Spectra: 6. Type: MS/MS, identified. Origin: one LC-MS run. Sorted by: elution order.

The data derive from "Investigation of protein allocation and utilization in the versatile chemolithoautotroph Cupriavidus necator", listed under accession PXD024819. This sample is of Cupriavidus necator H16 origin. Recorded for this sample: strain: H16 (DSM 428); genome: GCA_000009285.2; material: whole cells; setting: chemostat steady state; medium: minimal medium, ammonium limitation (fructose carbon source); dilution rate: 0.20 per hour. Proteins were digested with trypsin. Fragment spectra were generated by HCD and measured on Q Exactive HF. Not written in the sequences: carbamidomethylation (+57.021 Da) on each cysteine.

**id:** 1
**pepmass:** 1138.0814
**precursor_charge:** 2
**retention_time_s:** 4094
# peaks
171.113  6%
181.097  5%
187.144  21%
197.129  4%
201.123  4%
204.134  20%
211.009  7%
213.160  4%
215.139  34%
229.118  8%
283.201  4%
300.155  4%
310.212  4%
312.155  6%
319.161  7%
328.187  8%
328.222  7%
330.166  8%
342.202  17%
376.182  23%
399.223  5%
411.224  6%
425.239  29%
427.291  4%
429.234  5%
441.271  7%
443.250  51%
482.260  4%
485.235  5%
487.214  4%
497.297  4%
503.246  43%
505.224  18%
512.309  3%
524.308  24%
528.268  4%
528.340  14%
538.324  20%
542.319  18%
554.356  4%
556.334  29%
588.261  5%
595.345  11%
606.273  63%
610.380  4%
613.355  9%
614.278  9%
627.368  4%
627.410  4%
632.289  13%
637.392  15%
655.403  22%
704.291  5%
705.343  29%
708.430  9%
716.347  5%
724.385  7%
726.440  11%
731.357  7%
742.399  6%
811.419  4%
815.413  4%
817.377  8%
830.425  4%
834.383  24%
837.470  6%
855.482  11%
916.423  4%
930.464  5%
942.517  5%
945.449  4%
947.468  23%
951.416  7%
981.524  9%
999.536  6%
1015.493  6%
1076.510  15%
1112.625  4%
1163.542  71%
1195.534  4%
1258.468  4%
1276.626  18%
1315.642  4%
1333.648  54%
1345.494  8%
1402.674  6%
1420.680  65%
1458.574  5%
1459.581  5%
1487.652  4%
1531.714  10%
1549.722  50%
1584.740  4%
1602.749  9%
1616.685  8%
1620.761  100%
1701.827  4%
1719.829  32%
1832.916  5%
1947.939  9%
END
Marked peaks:
* 204.134 = y(2)
* 319.161 = y(3)
* 376.182 = y(4)
* 505.224 = y(5)
* 606.273 = y(6)
* 705.343 = y(7)
* 834.383 = y(8)
* 947.468 = y(9)
* 1076.510 = y(10)
* 1163.542 = y(11)
* 1276.626 = y(12)
* 1333.648 = y(13)
* 1420.680 = y(14)
* 1549.722 = y(15)
* 1620.761 = y(16)
* 1719.829 = y(17)
* 1832.916 = y(18)
* 1947.939 = y(19)
* 215.139 = b(2)
* 328.222 = b(3)
* 443.250 = b(4)
* 556.334 = b(5)
* 655.403 = b(6)
* 726.440 = b(7)
* 855.482 = b(8)
* 942.517 = b(9)
* 999.536 = b(10)
* 1112.625 = b(11)
* 487.214 = y(5)-H2O
* 588.261 = y(6)-H2O
* 1315.642 = y(13)-H2O
* 1402.674 = y(14)-H2O
* 1531.714 = y(15)-H2O
* 1602.749 = y(16)-H2O
* 1701.827 = y(17)-H2O
* 197.129 = b(2)-H2O
* 310.212 = b(3)-H2O
* 425.239 = b(4)-H2O
* 538.324 = b(5)-H2O
* 637.392 = b(6)-H2O
* 708.430 = b(7)-H2O
* 837.470 = b(8)-H2O
* 981.524 = b(10)-H2O
* 187.144 = a(2)
* 528.340 = a(5)
* 627.410 = a(6)
* 171.113 = internal VA
* 201.123 = internal IS
* 213.160 = internal LV
* 229.118 = internal ID
* 300.155 = internal VAE
* 312.155 = internal ISE-H2O
* 328.187 = internal DLV
* 330.166 = internal ISE
* 342.202 = internal LID
* 399.223 = internal DLVA
* 441.271 = internal IDLV
Ranking:
- TLIDLVAESGISELEVTEGDGK [almost certain, 99%]
Modified residues: none; Elemental formula: C97H163N23O39; Calculated mass: 2274.1479 Da; Bond coverage: 19 of 21; Protein's organism: Cupriavidus necator

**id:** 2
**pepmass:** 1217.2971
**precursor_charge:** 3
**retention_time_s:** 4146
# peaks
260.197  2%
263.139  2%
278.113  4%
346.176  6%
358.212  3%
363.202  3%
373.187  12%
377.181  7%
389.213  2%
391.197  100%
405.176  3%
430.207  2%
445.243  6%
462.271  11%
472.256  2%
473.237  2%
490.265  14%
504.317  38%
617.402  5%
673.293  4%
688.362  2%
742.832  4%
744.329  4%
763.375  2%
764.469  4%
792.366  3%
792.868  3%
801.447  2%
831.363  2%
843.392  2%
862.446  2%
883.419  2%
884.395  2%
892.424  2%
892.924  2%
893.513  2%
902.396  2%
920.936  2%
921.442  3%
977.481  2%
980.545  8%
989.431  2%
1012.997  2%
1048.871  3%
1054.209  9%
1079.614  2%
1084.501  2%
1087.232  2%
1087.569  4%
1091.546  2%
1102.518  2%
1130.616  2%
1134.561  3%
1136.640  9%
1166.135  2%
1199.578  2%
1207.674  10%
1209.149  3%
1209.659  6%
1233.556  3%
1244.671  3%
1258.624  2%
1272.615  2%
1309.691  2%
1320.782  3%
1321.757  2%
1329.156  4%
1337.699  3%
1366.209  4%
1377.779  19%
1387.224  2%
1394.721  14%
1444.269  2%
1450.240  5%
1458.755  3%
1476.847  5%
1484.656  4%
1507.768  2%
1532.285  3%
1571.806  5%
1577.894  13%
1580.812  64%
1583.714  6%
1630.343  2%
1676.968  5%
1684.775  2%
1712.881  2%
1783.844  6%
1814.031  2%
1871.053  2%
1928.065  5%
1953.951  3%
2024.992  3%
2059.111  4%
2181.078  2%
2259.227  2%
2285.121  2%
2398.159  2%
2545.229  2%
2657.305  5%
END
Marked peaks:
* 260.197 = y(2)
* 504.317 = y(4)
* 617.402 = y(5)
* 764.469 = y(6)
* 893.513 = y(7)
* 980.545 = y(8)
* 1079.614 = y(9)
* 1136.640 = y(10)
* 1207.674 = y(11)
* 1377.779 = y(13)
* 1476.847 = y(14)
* 1577.894 = y(15)
* 1676.968 = y(16)
* 1814.031 = y(17)
* 1871.053 = y(18)
* 1928.065 = y(19)
* 2059.111 = y(20)
* 2259.227 = y(22)
* 1209.149 = y(24) 2+
* 1244.671 = y(25) 2+
* 1337.699 = y(27) 2+
* 1366.209 = y(28) 2+
* 1394.721 = y(29) 2+
* 1458.755 = y(30) 2+
* 1532.285 = y(31) 2+
* 1580.812 = y(32) 2+
* 1630.343 = y(33) 2+
* 1087.232 = y(33) 3+
* 391.197 = b(3)
* 490.265 = b(4)
* 862.446 = b(7)
* 1450.240 = y(30)-NH3 2+
* 1571.806 = y(32)-H2O 2+
* 373.187 = b(3)-H2O
* 472.256 = b(4)-H2O
* 473.237 = b(4)-NH3
* 363.202 = a(3)
* 462.271 = a(4)
* 263.139 = internal YV
* 278.113 = internal NY
* 358.212 = internal FLP
* 377.181 = internal NYV
* 430.207 = internal PFQG
* 1087.569 = y(33) 3+ isotope
* 1209.659 = y(24) 2+ isotope
Ranking:
- INYVPFQGGGEASASIMGGHVTVGIAGVSEFLPFIK [almost certain, 99%]
Modified residues: none; Elemental formula: C168H257N41O48S; Calculated mass: 3648.8650 Da; Bond coverage: 27 of 35; Protein's organism: Cupriavidus necator

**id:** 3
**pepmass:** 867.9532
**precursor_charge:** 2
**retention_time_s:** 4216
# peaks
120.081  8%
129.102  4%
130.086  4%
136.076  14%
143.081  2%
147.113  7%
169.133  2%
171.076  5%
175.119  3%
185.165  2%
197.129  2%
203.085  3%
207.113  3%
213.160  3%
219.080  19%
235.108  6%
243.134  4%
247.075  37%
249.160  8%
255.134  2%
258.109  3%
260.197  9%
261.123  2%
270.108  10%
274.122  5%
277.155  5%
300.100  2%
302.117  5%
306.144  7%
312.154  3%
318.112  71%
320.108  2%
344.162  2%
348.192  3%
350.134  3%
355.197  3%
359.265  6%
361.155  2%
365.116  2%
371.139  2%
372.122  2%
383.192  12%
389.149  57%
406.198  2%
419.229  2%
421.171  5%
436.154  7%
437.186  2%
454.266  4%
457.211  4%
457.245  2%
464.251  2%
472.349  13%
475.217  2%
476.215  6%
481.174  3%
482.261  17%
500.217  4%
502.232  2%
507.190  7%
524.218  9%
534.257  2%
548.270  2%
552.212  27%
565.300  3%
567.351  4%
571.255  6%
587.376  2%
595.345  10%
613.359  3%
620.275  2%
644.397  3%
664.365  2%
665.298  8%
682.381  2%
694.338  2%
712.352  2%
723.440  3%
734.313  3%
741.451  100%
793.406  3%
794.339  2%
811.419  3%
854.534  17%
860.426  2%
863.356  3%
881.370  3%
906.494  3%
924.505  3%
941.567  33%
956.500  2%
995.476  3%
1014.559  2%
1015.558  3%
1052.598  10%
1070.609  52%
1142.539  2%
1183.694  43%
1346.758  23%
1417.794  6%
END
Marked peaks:
* 147.113 = y(1)
* 260.197 = y(2)
* 359.265 = y(3)
* 472.349 = y(4)
* 587.376 = y(5)
* 644.397 = y(6)
* 741.451 = y(7)
* 854.534 = y(8)
* 941.567 = y(9)
* 1070.609 = y(10)
* 1183.694 = y(11)
* 1346.758 = y(12)
* 1417.794 = y(13)
* 247.075 = b(2)
* 318.112 = b(3)
* 389.149 = b(4)
* 552.212 = b(5)
* 665.298 = b(6)
* 794.339 = b(7)
* 881.370 = b(8)
* 129.102 = y(1)-H2O
* 130.086 = y(1)-NH3
* 723.440 = y(7)-H2O
* 1052.598 = y(10)-H2O
* 300.100 = b(3)-H2O
* 371.139 = b(4)-H2O
* 863.356 = b(8)-H2O
* 219.080 = a(2)
* 361.155 = a(4)
* 524.218 = a(5)
* 143.081 = internal AA
* 185.165 = internal LV-CO
* 203.085 = internal MA
* 207.113 = internal AY-CO
* 213.160 = internal LV
* 235.108 = internal AY
* 243.134 = internal IE
* 249.160 = internal YI-CO
* 270.108 = internal PGD
* 274.122 = internal MAA
* 277.155 = internal YI
* 306.144 = internal AAY
* 348.192 = internal AYI
* 355.197 = internal SLPG
* 383.192 = internal LPGD
* 406.198 = internal YIE
* 419.229 = internal AAYI
* 437.186 = internal MAAY
* 482.261 = internal PGDLV
* 595.345 = internal PGDLVL
* 136.076 = imm. Y
Ranking:
- DMAAYIESLPGDLVLK [almost certain, 99%]
Modified residues: none; Elemental formula: C78H127N17O25S; Calculated mass: 1733.8910 Da; Bond coverage: 14 of 15; Protein's organism: Cupriavidus necator

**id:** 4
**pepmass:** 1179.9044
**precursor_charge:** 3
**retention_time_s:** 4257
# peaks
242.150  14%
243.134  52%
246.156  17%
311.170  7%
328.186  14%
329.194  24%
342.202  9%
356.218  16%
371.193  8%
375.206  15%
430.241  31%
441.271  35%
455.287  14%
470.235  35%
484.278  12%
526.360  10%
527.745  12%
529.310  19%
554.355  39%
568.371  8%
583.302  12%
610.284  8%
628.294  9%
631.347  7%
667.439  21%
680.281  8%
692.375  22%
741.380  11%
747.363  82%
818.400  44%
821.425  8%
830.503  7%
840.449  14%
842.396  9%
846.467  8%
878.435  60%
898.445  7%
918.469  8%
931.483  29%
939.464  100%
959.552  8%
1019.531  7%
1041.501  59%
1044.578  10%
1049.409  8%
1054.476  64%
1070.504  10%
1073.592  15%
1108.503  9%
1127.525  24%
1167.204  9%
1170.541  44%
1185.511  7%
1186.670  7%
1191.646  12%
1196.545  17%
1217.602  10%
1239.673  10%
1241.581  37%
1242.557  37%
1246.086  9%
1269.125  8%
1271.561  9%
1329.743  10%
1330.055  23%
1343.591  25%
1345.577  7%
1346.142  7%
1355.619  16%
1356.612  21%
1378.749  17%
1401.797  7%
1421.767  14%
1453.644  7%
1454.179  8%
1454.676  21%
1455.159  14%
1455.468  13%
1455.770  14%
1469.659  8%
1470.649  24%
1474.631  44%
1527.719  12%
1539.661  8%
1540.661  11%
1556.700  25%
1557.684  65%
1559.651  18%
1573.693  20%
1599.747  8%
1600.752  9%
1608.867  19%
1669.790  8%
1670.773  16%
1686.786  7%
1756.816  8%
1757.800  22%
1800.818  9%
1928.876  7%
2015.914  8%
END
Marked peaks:
* 375.206 = y(3)
* 583.302 = y(5)
* 1054.476 = y(10)
* 527.745 = y(10) 2+
* 1185.511 = y(11)
* 1343.591 = y(13)
* 1474.631 = y(14)
* 1573.693 = y(15)
* 1686.786 = y(16)
* 1800.818 = y(17)
* 1928.876 = y(19)
* 2015.914 = y(20)
* 1196.545 = y(23) 2+
* 1246.086 = y(24) 2+
* 1346.142 = y(26) 2+
* 1454.179 = y(28) 2+
* 1527.719 = y(29) 2+
* 243.134 = b(2)
* 356.218 = b(3)
* 484.278 = b(4)
* 631.347 = b(5)
* 371.193 = internal ELQ
* 1454.676 = y(28) 2+ isotope
Ranking:
- IELQFSESLVTQFSGANLVMTGMPGMADHAPMK [almost certain, 99%]
Modified residues: none; Elemental formula: C154H245N39O48S4; Calculated mass: 3536.6812 Da; Bond coverage: 18 of 32; Protein's organism: Cupriavidus necator

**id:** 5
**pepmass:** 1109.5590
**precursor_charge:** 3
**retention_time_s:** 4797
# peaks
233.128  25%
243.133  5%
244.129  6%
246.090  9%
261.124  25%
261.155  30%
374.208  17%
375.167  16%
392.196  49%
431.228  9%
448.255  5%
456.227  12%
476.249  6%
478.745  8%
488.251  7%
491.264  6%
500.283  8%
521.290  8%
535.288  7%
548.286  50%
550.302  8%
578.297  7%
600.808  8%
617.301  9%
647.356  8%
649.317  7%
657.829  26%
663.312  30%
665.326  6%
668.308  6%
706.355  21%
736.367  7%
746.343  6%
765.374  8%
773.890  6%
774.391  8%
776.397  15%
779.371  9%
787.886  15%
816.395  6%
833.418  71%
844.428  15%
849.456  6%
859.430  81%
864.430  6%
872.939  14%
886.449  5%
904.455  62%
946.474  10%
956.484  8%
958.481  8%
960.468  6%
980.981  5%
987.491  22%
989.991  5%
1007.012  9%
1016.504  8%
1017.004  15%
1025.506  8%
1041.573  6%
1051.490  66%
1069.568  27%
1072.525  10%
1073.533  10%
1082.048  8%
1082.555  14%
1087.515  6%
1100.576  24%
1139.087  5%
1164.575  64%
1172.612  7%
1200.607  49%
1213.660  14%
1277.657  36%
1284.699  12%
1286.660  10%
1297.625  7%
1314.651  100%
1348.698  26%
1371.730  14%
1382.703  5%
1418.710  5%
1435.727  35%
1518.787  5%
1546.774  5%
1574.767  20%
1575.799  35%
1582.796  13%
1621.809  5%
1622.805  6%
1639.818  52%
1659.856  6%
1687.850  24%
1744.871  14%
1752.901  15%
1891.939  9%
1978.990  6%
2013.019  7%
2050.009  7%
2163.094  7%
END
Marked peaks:
* 261.155 = y(2)
* 392.196 = y(3)
* 491.264 = y(4)
* 548.286 = y(5)
* 663.312 = y(6)
* 776.397 = y(7)
* 833.418 = y(8)
* 904.455 = y(9)
* 1051.490 = y(10)
* 1164.575 = y(11)
* 1277.657 = y(12)
* 1348.698 = y(13)
* 1435.727 = y(14)
* 1582.796 = y(15)
* 1639.818 = y(16)
* 1752.901 = y(17)
* 958.481 = y(18) 2+
* 2013.019 = y(19)
* 1007.012 = y(19) 2+
* 243.133 = b(2)
* 500.283 = b(4)
* 647.356 = b(5)
* 859.430 = b(7)
* 956.484 = b(8)
* 478.745 = b(8) 2+
* 1069.568 = b(9)
* 535.288 = b(9) 2+
* 1200.607 = b(10)
* 600.808 = b(10) 2+
* 1314.651 = b(11)
* 657.829 = b(11) 2+
* 706.355 = b(12) 2+
* 1574.767 = b(13)
* 787.886 = b(13) 2+
* 1687.850 = b(14)
* 844.428 = b(14) 2+
* 1744.871 = b(15)
* 872.939 = b(15) 2+
* 1891.939 = b(16)
* 946.474 = b(16) 2+
* 989.991 = b(17) 2+
* 2050.009 = b(18)
* 1025.506 = b(18) 2+
* 2163.094 = b(19)
* 1082.048 = b(19) 2+
* 1418.710 = b(26) 2+
* 244.129 = y(2)-NH3
* 375.167 = y(3)-NH3
* 816.395 = y(8)-NH3
* 886.449 = y(9)-H2O
* 987.491 = y(10)-CH4SO
* 1100.576 = y(11)-CH4SO
* 1213.660 = y(12)-CH4SO
* 1284.699 = y(13)-CH4SO
* 1371.730 = y(14)-CH4SO
* 1621.809 = y(16)-H2O
* 1297.625 = b(11)-NH3
* 649.317 = b(11)-NH3 2+
* 779.371 = b(13)-NH3 2+
* 864.430 = b(15)-NH3 2+
* 980.981 = b(17)-H2O 2+
* 1016.504 = b(18)-H2O 2+
* 1017.004 = b(18)-NH3 2+
* 1073.533 = b(19)-NH3 2+
* 1041.573 = a(9)
* 1172.612 = a(10)
* 1286.660 = a(11)
* 1546.774 = a(13)
* 1659.856 = a(14)
* 233.128 = internal PY-CO
* 246.090 = internal MN
* 261.124 = internal PY
* 374.208 = internal PYL
* 431.228 = internal PYLG
* 456.227 = internal PLMN
* 488.251 = internal NPYL
* 578.297 = internal PYLGF
* 665.326 = internal PYLGFS
* 668.308 = internal PDPLMN
* 1082.555 = b(19) 2+ isotope
* 1622.805 = y(16)-H2O isotope
Ranking:
- IETRFPDPLMNPYLGFSALLM(ox)AGLDGVMNK [almost certain, 99%]
Modified residues: oxidation on M21; Elemental formula: C150H236N36O43S3; Calculated mass: 3325.6549 Da; Bond coverage: 25 of 29; Protein's organism: Cupriavidus necator

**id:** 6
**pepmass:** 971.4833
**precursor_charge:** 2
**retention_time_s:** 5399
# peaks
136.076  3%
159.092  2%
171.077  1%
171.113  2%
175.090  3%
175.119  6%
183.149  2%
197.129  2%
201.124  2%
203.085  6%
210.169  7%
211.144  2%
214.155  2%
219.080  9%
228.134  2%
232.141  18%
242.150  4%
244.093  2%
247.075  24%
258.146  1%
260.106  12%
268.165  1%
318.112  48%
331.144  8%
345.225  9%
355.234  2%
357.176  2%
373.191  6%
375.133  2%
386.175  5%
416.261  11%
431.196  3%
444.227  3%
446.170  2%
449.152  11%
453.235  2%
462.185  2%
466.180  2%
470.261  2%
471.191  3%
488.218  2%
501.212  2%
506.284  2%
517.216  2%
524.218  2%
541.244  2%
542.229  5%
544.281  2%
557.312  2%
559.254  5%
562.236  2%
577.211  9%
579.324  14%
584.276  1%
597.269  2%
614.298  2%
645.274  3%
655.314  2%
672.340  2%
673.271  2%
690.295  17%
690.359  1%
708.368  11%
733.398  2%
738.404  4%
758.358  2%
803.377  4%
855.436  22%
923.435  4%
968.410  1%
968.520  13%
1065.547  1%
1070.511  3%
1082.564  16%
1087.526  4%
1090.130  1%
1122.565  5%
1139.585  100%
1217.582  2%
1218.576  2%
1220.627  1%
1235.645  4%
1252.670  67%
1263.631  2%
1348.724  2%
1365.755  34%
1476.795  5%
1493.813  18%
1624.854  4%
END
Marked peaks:
* 175.119 = y(1)
* 232.141 = y(2)
* 345.225 = y(3)
* 416.261 = y(4)
* 579.324 = y(5)
* 708.368 = y(6)
* 855.436 = y(7)
* 968.520 = y(8)
* 1082.564 = y(9)
* 1139.585 = y(10)
* 1252.670 = y(11)
* 1365.755 = y(12)
* 1493.813 = y(13)
* 1624.854 = y(14)
* 247.075 = b(2)
* 318.112 = b(3)
* 449.152 = b(4)
* 577.211 = b(5)
* 690.295 = b(6)
* 803.377 = b(7)
* 1087.526 = b(10)
* 690.359 = y(6)-H2O
* 1122.565 = y(10)-NH3
* 1235.645 = y(11)-NH3
* 1348.724 = y(12)-NH3
* 1476.795 = y(13)-NH3
* 738.404 = y(13)-H2O 2+
* 673.271 = b(6)-NH3
* 1070.511 = b(10)-NH3
* 219.080 = a(2)
* 171.113 = internal LG
* 175.090 = internal MA-CO
* 203.085 = internal MA
* 214.155 = internal QL-CO
* 228.134 = internal NL
* 242.150 = internal QL
* 260.106 = internal MQ
* 331.144 = internal AMQ
* 355.234 = internal QLL
* 373.191 = internal MQL
* 444.227 = internal AMQL
* 462.185 = internal MAMQ
* 136.076 = imm. Y
Ranking:
- DMAMQLLGNLFEYALGR [almost certain, 99%]
Modified residues: none; Elemental formula: C86H136N22O25S2; Calculated mass: 1940.9488 Da; Bond coverage: 15 of 16; Protein's organism: Cupriavidus necator